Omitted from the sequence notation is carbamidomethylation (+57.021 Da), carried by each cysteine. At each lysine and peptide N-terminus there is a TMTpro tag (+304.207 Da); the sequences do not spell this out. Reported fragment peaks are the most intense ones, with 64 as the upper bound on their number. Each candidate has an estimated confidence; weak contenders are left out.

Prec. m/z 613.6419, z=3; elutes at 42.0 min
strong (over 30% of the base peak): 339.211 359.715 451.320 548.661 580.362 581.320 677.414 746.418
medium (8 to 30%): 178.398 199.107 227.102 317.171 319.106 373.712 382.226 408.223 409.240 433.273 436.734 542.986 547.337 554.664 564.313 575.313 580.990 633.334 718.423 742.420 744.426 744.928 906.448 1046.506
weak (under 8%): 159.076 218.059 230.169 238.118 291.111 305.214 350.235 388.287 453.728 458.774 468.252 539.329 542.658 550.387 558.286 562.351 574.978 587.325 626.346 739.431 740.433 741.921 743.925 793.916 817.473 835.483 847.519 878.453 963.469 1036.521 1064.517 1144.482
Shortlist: {"QMS[Phospho]LCGTPEK": "99%"}
Mods: phosphorylation on S3; Mass error: +4.0 ppm; Share of listed intensity explained: 47%; Bond coverage: 6 of 9; Neutral mass: 1837.904 Da; Order not shown by the fragments: S3-C5, G6-T7
Ions assigned: {"159.076": "int GT", "199.107": "int TP", "218.059": "int CG", "227.102": "int PE", "305.214": "cleaved tag", "319.106": "int CGT", "339.211": "y3²⁺", "409.240": "y5-H2O²⁺", "433.273": "b1", "451.320": "y1", "562.351": "y2-H2O", "564.313": "b2", "580.362": "y2", "633.334": "b3-H3PO4", "677.414": "y3", "746.418": "b4-H3PO4", "817.473": "y5-H2O", "835.483": "y5", "906.448": "b5-H3PO4", "963.469": "b6-H3PO4", "1064.517": "b7-H3PO4", "1144.482": "b7-H2O"}

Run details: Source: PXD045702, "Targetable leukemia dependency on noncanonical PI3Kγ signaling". Biological source: Homo sapiens. Experimental condition: extract: phosphopeptide enrichment (Fe-NTA). Protease for the digest: trypsin. The fragmentation method was HCD, and the measurements were made on Orbitrap Fusion Lumos.